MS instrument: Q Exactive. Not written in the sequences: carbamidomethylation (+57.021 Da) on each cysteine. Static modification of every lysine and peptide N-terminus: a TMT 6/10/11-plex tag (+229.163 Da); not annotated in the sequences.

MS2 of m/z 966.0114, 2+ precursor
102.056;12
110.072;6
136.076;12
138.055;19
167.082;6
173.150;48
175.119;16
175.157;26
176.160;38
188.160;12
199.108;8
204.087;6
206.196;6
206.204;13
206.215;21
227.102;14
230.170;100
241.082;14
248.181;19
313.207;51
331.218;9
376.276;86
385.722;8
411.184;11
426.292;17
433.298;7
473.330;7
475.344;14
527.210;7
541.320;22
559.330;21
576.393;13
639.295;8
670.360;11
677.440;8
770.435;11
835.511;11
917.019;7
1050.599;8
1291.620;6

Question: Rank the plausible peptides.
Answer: {"T(ph)LDELSQGTTTVK": "99%"}

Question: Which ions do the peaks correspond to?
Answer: cleaved tag at 230.170; y1 at 376.276; b3-H3PO4 at 541.320; b2-H3PO4 at 426.292; y2 at 475.344; y3 at 576.393; Imm-E at 102.056; b1 at 411.184; b4-H3PO4 at 670.360; y6 at 835.511; y4 at 677.440; y8 at 1050.599; b3 at 639.295; p-H3PO4++ at 917.019